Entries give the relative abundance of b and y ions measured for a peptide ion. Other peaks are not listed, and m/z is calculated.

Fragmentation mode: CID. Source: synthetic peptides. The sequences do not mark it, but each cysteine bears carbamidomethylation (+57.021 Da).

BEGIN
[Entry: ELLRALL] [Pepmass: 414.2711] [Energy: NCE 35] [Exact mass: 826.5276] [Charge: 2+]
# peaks
132.102 = 100 (y1),
348.724 = 50 (b6(2+)),
585.408 = 36 (y5),
696.440 = 36 (b6),
472.324 = 21 (y4),
243.134 = 18 (b2),
245.186 = 14 (y2),
316.223 = 14 (y3),
349.750 = 7 (y6(2+)),
356.218 = 7 (b3),
583.356 = 7 (b5)
END

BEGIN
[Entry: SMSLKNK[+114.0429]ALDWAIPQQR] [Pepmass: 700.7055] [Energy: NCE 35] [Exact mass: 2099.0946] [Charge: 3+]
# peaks
528.289 = 100 (y4),
786.914 = 42 (b13(2+)),
641.373 = 27 (y5),
730.372 = 21 (b12(2+)),
712.410 = 18 (y6),
898.489 = 14 (y7),
777.413 = 11 (y12(2+)),
601.814 = 10 (b10(2+)),
1013.516 = 8 (y8),
941.518 = 6 (y15(2+)),
544.300 = 5 (b9(2+)),
899.469 = 5 (b15(2+)),
1087.593 = 5 (b9),
974.509 = 4 (b8),
599.322 = 3 (y10(2+)),
661.334 = 3 (b6),
841.460 = 3 (y13(2+)),
1202.620 = 3 (b10),
306.112 = 2 (b3),
431.236 = 2 (y3),
449.748 = 2 (y7(2+)),
903.472 = 2 (b7),
963.499 = 2 (b16(2+)),
1126.600 = 2 (y9),
219.080 = 1 (b2),
264.648 = 1 (y4(2+)),
274.149 = 1 (b5(2+)),
419.196 = 1 (b4),
487.758 = 1 (b8(2+)),
547.291 = 1 (b5),
563.804 = 1 (y9(2+)),
720.391 = 1 (y11(2+)),
835.440 = 1 (b14(2+))
END

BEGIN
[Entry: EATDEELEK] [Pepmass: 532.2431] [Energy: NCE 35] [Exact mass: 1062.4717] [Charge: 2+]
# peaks
518.282 = 100 (y4),
432.203 = 65 (y7(2+)),
647.325 = 48 (y5),
762.352 = 42 (y6),
276.155 = 39 (y2),
389.239 = 39 (y3),
863.399 = 29 (y7),
788.331 = 26 (b7),
381.679 = 16 (y6(2+)),
917.373 = 13 (b8),
201.087 = 10 (b2),
417.162 = 10 (b4),
467.722 = 10 (y8(2+)),
675.247 = 10 (b6),
934.436 = 10 (y8),
259.645 = 3 (y4(2+))
END

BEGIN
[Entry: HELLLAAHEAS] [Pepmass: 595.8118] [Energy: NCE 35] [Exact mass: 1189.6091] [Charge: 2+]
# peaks
543.291 = 100 (b10(2+)),
507.772 = 70 (b9(2+)),
443.188 = 18 (y4),
748.435 = 14 (b7),
924.515 = 14 (y9),
493.277 = 13 (b4),
267.109 = 10 (b2),
698.347 = 8 (y7),
677.398 = 7 (b6),
811.431 = 7 (y8),
514.226 = 6 (y5),
585.263 = 5 (y6),
606.361 = 5 (b5),
885.494 = 5 (b8),
1053.557 = 5 (y10),
462.761 = 4 (y9(2+)),
380.193 = 3 (b3),
339.203 = 1 (b6(2+)),
527.282 = 1 (y10(2+))
END

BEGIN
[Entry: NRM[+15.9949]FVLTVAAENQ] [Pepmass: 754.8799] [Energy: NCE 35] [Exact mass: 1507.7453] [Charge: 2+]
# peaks
977.524 = 100 (b8),
532.236 = 42 (y5),
1048.561 = 34 (b9),
878.455 = 30 (b7),
681.845 = 26 (b12(2+)),
631.305 = 24 (y6),
1119.598 = 22 (b10),
1248.641 = 17 (b11),
461.199 = 12 (y4),
624.824 = 12 (b11(2+)),
732.352 = 11 (y7),
1362.683 = 10 (b12),
261.119 = 7 (y2),
560.303 = 6 (b10(2+)),
390.162 = 5 (y3),
697.858 = 5 (y12(2+)),
524.784 = 4 (b9(2+)),
664.324 = 2 (b5),
845.436 = 2 (y8)
END